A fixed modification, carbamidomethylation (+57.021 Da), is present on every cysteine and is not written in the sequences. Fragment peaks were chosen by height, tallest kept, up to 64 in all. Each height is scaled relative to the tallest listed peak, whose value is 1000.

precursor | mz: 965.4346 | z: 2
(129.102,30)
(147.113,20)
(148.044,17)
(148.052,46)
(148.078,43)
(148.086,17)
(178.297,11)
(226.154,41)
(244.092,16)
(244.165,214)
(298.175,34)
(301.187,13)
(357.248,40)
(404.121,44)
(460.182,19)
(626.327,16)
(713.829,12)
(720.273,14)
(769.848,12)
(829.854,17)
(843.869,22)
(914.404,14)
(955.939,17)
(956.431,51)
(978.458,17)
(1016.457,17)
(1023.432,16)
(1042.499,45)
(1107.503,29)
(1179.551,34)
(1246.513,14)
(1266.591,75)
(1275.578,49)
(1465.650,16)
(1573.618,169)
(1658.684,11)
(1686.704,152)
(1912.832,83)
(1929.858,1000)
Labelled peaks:
ion	m/z
y1	147.11
y2	244.17
y3	357.25
y8	914.40
y9	1042.50
y10	1179.55
y11	1266.59
b2	244.09
b3	404.12
b8	1016.46
b10	1246.51
b13	1573.62
b14	1686.70
y1-H2O	129.10
y2-H2O	226.15
precursor-H2O^2	956.43
precursor	1929.86
Matches: {"NECFLSHKDDS(+27.99)PDLPK": 0.85, "something else": 0.15}
Modified residues: formylation on S11
Elemental formula: C82H124N22O30S
Calculated monoisotopic mass: 1928.8574 Da
Mass error: -1.4 ppm
Explained intensity: 79%
Backbone bonds with an ion: 10 of 15
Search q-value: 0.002
From protein: Albumin (ALB, P02769)
Residues: 123-138
Species: Bos taurus
Measured neutral mass: 1928.855 Da
Residues the ladder does not order: N1-E2, F4-L5, S11-D13

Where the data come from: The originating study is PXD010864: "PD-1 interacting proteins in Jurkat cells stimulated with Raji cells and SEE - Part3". Derived from Homo sapiens. Experimental condition: strain: Jurkat T cells with Raji B cells; material: cell lysate; extract: Strep-Tactin affinity purification of PD-1 complexes. Protein digestion was performed with trypsin. Acquired on Orbitrap Fusion Lumos. Charge deconvolution was applied to those fragments whose charge was readable.